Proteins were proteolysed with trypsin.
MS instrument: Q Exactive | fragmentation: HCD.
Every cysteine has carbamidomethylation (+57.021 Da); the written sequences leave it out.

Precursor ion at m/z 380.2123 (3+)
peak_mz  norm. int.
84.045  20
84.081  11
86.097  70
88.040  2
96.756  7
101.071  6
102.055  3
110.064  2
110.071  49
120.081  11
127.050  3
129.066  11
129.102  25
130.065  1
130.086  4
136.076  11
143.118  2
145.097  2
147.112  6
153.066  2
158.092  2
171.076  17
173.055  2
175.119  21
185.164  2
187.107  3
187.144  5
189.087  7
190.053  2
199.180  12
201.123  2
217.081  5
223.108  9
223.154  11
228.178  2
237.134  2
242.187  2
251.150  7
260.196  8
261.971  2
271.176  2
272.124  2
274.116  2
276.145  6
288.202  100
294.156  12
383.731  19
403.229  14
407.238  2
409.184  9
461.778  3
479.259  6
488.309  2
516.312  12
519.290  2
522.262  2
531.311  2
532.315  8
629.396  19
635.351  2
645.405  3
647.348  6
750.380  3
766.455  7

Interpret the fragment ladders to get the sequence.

Precursor neutral mass is 1137.615 Da (m/z 380.2123, charge state 3+).

With water plus a proton (19.018) as the starting point, the y ladder from the C-terminus reads:
y1 175.119: +156.101 = R
y2 288.202: +113.083 = L/I
y3 403.229: +115.027 = D
y4 516.312: +113.083 = L/I
y5 629.396: +113.084 = L/I
y6 766.455: +137.059 = H
From the final y ion to the full peptide (MH+): 372.17 = perhaps W + W

Reading, N- to C-terminus: [gap 372.17]HLLDLR (unresolved stretches are given as masses). Mass does not tell L from I, so L stands for either.

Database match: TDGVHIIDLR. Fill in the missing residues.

TDGV accounts for the 372.17 gap (calc. 372.164).
Its calculated mass is 1137.614 Da, and the precursor gives 1137.615.

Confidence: confident
Matched peaks: 86.097 [immonium L/I] | 88.040 [immonium D] | 110.071 [immonium H] | 158.092 [y1-NH3] | 173.055 [int(DG)] | 175.119 [y1] | 189.087 [a2] | 217.081 [b2] | 223.154 [int(HI-CO)] | 237.134 [int(VH)] | 251.150 [int(HI)] | 271.176 [y2-NH3] | 272.124 [int(DGV)] | 288.202 [y2] | 294.156 [int(GVH)] | 383.731 [y6^2+] | 403.229 [y3] | 407.238 [int(GVHI)] | 409.184 [int(DGVH)] | 461.778 [y8^2+] | 479.259 [int(HIID)] | 516.312 [y4] | 519.290 [y9^2+] | 629.396 [y5] | 766.455 [y6]